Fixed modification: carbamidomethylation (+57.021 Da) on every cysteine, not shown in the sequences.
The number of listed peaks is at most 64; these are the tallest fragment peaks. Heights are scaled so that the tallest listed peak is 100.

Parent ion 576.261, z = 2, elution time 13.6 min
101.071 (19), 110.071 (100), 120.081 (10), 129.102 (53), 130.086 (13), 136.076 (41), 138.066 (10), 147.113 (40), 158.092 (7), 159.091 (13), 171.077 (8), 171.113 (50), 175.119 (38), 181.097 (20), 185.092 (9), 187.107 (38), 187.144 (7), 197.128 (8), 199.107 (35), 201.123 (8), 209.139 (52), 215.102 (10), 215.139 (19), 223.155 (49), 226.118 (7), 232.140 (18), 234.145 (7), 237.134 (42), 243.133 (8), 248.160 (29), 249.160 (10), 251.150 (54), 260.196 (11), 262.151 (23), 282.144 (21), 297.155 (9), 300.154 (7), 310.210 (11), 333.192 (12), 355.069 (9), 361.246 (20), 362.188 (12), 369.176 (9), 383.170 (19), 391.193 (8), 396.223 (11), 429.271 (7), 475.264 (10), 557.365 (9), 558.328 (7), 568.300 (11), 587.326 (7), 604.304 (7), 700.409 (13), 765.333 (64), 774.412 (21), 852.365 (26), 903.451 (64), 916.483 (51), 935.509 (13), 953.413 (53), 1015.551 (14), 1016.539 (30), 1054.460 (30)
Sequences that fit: {"PTTSPCFEGR": 0.99}
Mods: only the fixed ones
Chemical formula: C48H74N14O17S
Calculated monoisotopic mass: 1150.5077 Da
Matched intensity: 28%
Backbone bonds with an ion: 6 of 9
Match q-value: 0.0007
Measured neutral mass: 1150.507 Da
Order not fixed by the main ion series: P5-E8
Peak annotations: 120.08 [F immonium], 158.09 [y_1-NH3], 171.11 [a_2], 175.12 [y_1], 181.10 [b_2-H2O], 199.11 [b_2], 232.14 [y_2], 282.14 [b_3-H2O], 300.15 [b_3], 369.18 [b_4-H2O], 383.17 [y_6++], 765.33 [y_6], 852.37 [y_7], 953.41 [y_8], 1054.46 [y_9]

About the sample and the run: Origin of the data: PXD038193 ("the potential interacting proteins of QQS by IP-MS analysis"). Sample origin: Arabidopsis thaliana. Sample conditions: material: anthers; time: flower stage 12-15; genotype: QQS overexpression (35S:QQS-Flag); extract: anti-FLAG immunoprecipitation. Peptides were generated by digestion with trypsin. MS2 spectra: HCD, acquired on LTQ.